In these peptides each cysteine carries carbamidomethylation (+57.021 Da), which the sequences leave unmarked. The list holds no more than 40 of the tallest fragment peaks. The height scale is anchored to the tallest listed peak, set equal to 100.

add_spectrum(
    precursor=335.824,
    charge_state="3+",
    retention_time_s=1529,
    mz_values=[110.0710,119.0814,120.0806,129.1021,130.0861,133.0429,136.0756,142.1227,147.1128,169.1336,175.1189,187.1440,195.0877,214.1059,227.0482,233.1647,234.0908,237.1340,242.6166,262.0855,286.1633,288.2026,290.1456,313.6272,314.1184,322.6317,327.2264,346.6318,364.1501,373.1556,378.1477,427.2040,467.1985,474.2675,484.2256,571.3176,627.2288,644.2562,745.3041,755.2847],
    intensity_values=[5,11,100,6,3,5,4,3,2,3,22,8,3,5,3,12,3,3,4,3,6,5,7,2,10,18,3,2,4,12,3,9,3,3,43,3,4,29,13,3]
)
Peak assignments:
175.1189,y1 +R
290.1456,y2 +D
427.2040,y3 +H
214.1059,y3^2
484.2256,y4 +G
242.6166,y4^2
644.2562,y5 +C
322.6317,y5^2
745.3041,y6 +T
373.1556,y6^2
467.1985,y4-NH3
627.2288,y5-NH3
313.6272,y5-H2O^2
314.1184,y5-NH3^2
364.1501,y6-H2O^2
233.1647,a2
195.0877,int. GH
234.0908,int. TC-CO
262.0855,int. TC
110.0710,imm(H)
120.0806,imm(F)
133.0429,imm(C(cam))
Best hit: FLTCGHDR, high, 99%
PTMs: only the fixed ones
Formula: C42H64N14O13S
Calculated monoisotopic mass: 1004.4498 Da
Matched intensity: 81%
Observed mass: 1004.450 Da

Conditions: This sample is of Homo sapiens origin. Protein cleavage by trypsin. The peptide ions were fragmented by HCD.